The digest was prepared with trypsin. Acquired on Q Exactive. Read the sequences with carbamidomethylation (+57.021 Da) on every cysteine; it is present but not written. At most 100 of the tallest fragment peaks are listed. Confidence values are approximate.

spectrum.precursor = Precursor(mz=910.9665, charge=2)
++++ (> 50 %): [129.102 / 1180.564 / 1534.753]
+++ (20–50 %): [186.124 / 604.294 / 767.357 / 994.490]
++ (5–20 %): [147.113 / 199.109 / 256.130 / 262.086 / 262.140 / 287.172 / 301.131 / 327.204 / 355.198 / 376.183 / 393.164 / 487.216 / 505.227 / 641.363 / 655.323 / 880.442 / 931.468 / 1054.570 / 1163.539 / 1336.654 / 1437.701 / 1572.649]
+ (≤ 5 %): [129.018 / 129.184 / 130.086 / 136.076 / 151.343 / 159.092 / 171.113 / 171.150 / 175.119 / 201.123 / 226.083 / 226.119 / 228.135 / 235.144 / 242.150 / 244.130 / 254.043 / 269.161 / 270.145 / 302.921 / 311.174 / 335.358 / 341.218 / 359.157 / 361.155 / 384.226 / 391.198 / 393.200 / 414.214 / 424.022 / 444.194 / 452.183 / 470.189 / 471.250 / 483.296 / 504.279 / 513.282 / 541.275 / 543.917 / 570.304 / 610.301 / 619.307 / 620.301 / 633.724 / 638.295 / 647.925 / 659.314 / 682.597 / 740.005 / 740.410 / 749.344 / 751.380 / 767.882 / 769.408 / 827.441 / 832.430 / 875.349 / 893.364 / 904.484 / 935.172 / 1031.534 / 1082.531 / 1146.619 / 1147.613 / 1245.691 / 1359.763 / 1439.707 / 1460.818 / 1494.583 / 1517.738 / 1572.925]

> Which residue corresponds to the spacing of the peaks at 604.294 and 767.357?
The residue matching the gap of 163.063 is tyrosine (Y), residue mass 163.063.

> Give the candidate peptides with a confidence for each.
TGKPTGVWNIYVENDK
Conf.: confident, 99%

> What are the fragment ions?
129.102 y1-18 | 130.086 y1-17 | 136.076 imm. Y | 147.113 y1 | 159.092 imm. W | 171.113 internal-PT-28 | 186.124 internal-GK | 199.109 internal-PT | 228.135 internal-NI | 244.130 y2-18 | 256.130 internal-PTG | 262.140 y2 | 269.161 b3-18 | 270.145 b3-17 | 287.172 b3 | 301.131 internal-WN | 327.204 internal-KPT | 355.198 internal-PTGV | 359.157 y3-17 | 376.183 y3 | 384.226 b4 | 391.198 internal-NIY | 414.214 internal-WNI | 471.250 b9^2 | 487.216 y4-18 | 505.227 y4 | 513.282 internal-VWNI | 541.275 internal-PTGVW | 604.294 y5 | 641.363 b7 | 655.323 internal-PTGVWN | 749.344 y6-18 | 767.357 y6 | 767.882 y13^2 | 827.441 b8 | 880.442 y7 | 994.490 y8 | 1054.570 b10 | 1163.539 y9-17 | 1180.564 y9 | 1336.654 y11 | 1437.701 y12 | 1517.738 y13-17 | 1534.753 y13